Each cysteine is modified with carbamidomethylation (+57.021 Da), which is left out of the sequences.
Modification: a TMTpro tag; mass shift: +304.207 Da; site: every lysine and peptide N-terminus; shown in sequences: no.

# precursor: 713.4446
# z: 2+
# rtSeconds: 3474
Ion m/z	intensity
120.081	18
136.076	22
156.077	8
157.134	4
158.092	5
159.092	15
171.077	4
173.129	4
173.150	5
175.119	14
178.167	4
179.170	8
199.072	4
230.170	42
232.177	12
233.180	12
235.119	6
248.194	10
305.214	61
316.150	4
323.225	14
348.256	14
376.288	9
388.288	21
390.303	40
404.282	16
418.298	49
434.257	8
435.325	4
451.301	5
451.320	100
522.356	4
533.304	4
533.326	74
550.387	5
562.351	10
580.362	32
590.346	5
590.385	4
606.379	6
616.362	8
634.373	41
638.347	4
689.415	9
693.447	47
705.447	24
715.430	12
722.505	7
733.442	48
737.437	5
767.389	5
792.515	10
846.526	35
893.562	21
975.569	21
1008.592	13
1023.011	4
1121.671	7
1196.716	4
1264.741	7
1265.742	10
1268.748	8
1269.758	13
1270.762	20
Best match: LDTVLEK 0.98
Elemental formula: C52[13C]14H114N10[15N]4O19
Error: +0.8 ppm
Backbone bonds with an ion: 6 of 6
Protein match: Microtubule-associated protein 2 (Map2, P15146)
Residues: 963-969
Species: Rattus norvegicus
Residues whose order the peaks leave open: none
Peaks accounted for:
305.214: intact tag
316.150: int. DTV
390.303: a1
418.298: b1
451.320: y1
533.326: b2
562.351: y2-H2O
580.362: y2
606.379: a3
616.362: b3-H2O
634.373: b3
693.447: y3
705.447: a4
715.430: b4-H2O
733.442: b4
792.515: y4
846.526: b5
893.562: y5
975.569: b6
1008.592: y6

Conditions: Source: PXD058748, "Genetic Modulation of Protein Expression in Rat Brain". Source species: Rattus norvegicus. The sample: material: whole brain. Cleavage enzyme: trypsin. Spectra were recorded on Orbitrap Fusion using HCD fragmentation.